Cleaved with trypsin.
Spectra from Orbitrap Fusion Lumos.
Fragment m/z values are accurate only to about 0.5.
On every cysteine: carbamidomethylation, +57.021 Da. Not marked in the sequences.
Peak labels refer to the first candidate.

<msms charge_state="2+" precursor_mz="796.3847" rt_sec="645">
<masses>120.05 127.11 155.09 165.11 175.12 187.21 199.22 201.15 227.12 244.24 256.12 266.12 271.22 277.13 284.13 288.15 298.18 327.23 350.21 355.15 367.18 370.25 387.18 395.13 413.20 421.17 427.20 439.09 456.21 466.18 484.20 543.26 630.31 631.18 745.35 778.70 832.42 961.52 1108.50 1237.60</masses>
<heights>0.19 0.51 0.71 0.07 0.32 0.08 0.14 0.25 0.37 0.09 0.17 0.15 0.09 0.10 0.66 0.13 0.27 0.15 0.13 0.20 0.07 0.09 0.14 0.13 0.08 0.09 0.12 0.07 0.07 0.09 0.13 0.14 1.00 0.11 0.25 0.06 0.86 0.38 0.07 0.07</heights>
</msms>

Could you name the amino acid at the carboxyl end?
That is arginine (R).

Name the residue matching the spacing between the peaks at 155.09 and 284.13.
That is a gap of 129.04, so it matches glutamate (E) (residue mass 129.04).

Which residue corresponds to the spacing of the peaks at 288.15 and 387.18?
Observed difference: 99.03. Matching residue: valine (V). Residue mass: 99.07.

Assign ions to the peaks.
y1 = 175.12 | y2 = 288.15 | y3 = 387.18 | y5 = 543.26 | y6 = 630.31 | y7 = 745.35 | y8 = 832.42 | y9 = 961.52 | y10 = 1108.50 | y11 = 1237.60 | b2 = 155.09 | b3 = 284.13 | b4 = 355.15 | b5 = 484.20 | y2-NH3 = 271.22 | y3-NH3 = 370.25 | b3-H2O = 266.12 | b5-H2O = 466.18 | a2 = 127.11 | a3 = 256.12 | a4 = 327.23 | a5 = 456.21 | imm. F = 120.05

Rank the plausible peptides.
GPEAEFESDSGVVLR
Match confidence: 99%

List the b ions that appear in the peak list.
b2, b3, b4 and b5.